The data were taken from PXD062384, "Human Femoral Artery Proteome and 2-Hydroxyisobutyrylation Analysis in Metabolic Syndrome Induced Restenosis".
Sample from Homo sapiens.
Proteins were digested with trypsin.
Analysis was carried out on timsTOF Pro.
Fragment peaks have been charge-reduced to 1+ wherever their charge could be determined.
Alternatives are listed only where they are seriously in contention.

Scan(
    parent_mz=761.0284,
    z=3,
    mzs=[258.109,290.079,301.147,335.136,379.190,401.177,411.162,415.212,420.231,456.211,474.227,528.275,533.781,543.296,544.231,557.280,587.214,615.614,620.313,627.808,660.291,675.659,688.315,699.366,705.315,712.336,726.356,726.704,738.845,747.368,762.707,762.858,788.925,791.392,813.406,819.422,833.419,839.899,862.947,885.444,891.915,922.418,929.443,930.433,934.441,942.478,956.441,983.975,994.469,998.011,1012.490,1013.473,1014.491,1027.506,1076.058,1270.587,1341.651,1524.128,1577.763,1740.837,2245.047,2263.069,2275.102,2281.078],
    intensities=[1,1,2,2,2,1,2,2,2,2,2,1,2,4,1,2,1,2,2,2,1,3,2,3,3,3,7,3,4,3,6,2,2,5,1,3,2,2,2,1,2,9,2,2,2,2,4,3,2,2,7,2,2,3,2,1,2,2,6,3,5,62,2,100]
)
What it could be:
#1 EQGNIYKPN[Deamidated]N[Deamidated]KAMADELSEK - likely, 70%
#2 another sequence or form - long shot, 30%
Neutral mass: 2280.063 Da
Fragment annotation: 791.392 [y7], 922.418 [y8 +M], 983.975 [y17^2+], 1012.490 [y18^2+ +G], 258.109 [b2 +EQ], 705.315 [b6], 833.419 [b7 +K], 411.162 [b4-H2O], 1341.651 [b12-H2O], 994.469 [b18-H2O^2+], 2281.078 [precursor]